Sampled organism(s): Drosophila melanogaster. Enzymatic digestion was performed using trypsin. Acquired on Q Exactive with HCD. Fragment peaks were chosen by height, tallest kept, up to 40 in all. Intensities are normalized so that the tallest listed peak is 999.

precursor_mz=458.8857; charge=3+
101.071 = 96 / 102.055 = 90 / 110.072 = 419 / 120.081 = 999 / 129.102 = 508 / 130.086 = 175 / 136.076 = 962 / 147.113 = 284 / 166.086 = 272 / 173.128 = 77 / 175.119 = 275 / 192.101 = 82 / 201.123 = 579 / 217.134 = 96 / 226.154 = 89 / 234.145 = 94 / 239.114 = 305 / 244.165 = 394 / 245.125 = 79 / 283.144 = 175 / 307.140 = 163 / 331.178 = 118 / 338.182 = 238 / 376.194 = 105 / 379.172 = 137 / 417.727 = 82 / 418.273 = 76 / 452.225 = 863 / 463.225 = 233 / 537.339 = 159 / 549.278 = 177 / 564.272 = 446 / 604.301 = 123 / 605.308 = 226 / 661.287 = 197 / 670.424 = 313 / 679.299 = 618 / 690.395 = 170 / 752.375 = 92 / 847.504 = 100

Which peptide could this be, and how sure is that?
#1 THVNPFDTSNSR [secure, 99%]

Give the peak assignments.
175.119 → y(1)
376.194 → y(3)
463.225 → y(4)
564.272 → y(5)
679.299 → y(6)
239.114 → b(2)
338.182 → b(3)
452.225 → b(4)
549.278 → b(5)
245.125 → y(2)-NH3
661.287 → y(6)-H2O
110.072 → imm H
120.081 → imm F

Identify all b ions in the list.
b2, b3, b4 and b5.

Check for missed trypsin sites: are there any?
No missed cleavages.

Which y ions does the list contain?
y1, y3, y4, y5 and y6.

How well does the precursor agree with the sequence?
Taking 458.8847 as the calculated m/z, the error equals +2.1 ppm.